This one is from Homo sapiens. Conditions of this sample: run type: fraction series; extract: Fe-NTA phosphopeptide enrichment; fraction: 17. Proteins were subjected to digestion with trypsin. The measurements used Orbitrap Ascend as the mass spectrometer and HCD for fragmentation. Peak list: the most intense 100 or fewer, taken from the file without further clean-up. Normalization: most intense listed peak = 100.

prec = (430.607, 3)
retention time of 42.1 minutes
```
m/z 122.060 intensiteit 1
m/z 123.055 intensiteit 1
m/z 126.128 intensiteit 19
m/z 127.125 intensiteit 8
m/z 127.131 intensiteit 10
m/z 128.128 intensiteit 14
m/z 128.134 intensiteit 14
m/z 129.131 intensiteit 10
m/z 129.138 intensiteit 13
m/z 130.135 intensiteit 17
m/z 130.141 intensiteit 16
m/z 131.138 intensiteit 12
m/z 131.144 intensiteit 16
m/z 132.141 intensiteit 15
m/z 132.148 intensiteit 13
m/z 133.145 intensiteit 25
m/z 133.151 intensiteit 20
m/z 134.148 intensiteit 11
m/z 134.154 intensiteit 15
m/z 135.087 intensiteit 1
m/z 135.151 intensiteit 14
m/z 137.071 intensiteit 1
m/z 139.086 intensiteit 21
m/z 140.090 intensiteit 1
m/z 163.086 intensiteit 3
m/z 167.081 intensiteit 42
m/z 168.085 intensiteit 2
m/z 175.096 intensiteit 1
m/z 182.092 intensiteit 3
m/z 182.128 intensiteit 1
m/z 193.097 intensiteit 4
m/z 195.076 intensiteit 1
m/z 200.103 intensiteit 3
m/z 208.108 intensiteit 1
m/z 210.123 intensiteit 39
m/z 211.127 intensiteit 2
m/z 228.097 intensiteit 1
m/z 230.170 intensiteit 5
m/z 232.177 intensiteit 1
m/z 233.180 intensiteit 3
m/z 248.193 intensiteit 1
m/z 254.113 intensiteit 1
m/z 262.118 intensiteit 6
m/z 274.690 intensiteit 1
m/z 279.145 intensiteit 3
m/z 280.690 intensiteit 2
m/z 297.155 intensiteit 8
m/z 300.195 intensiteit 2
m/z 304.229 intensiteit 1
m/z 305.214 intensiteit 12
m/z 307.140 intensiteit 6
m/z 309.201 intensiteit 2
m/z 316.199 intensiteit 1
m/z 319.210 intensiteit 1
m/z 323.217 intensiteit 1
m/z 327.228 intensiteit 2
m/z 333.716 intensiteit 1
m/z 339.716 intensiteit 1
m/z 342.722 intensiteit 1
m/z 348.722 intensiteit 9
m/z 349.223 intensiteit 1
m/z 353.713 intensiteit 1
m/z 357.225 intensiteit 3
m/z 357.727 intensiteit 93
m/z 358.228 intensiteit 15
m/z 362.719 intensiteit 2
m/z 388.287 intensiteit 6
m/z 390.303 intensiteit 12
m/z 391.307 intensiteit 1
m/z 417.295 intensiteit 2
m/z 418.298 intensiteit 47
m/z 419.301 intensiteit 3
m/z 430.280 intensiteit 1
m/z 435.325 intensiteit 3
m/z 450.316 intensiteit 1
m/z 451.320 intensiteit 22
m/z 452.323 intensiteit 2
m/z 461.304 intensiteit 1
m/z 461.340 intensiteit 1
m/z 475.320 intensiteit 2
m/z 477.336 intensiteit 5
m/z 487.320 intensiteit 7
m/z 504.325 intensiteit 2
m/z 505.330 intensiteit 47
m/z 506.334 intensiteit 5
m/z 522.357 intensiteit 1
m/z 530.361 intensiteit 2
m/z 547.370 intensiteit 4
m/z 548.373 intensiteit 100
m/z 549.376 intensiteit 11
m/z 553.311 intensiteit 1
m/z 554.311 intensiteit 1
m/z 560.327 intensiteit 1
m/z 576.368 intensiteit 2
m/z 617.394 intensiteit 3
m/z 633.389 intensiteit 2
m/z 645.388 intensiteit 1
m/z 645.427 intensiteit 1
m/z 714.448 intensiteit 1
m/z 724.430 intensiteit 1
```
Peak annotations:
m/z 548.373: y_2
m/z 357.727: y_4 2+
m/z 505.330: b_2
m/z 418.298: b_1
m/z 167.081: internal S(-18.01)P
m/z 133.145: tag reporter
m/z 451.320: y_1
m/z 139.086: internal S(-18.01)P-CO
m/z 133.151: tag reporter
m/z 126.128: tag reporter
m/z 130.135: tag reporter
m/z 131.144: tag reporter
m/z 130.141: tag reporter
m/z 132.141: tag reporter
m/z 134.154: tag reporter
m/z 358.228: y_4 2+ M+1
m/z 128.134: tag reporter
m/z 135.151: tag reporter
m/z 128.128: tag reporter
m/z 129.138: tag reporter
m/z 132.148: tag reporter
m/z 305.214: whole tag
m/z 390.303: a_1
m/z 131.138: tag reporter
m/z 134.148: tag reporter
m/z 549.376: y_2 M+1
m/z 129.131: tag reporter
m/z 127.131: tag reporter
m/z 348.722: y_4-H2O 2+
m/z 127.125: tag reporter
m/z 487.320: b_2-H2O
m/z 477.336: a_2
m/z 506.334: b_2 M+1
m/z 419.301: b_1 M+1
m/z 617.394: a_4
m/z 452.323: y_1 M+1
m/z 576.368: b_3
m/z 530.361: y_2-H2O
m/z 168.085: internal S(-18.01)P M+1
m/z 645.388: b_4
m/z 274.690: y_2 2+
m/z 349.223: y_4-H2O 2+ M+1
m/z 228.097: internal SAS(-18.01)
m/z 714.448: y_4
m/z 140.090: internal S(-18.01)P-CO M+1
m/z 391.307: a_1 M+1
m/z 645.427: y_3
m/z 724.430: b_5-H2O
m/z 323.217: y_3 2+
Interpretation: (+304.21)-LSAS(-18.01)PPK(+304.21) - high
Formula: C47[13C]14H102N10[15N]4O15
Calculated monoisotopic mass: 1288.8000 Da
Explained intensity: 84%
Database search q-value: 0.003
Neutral mass: 1288.799 Da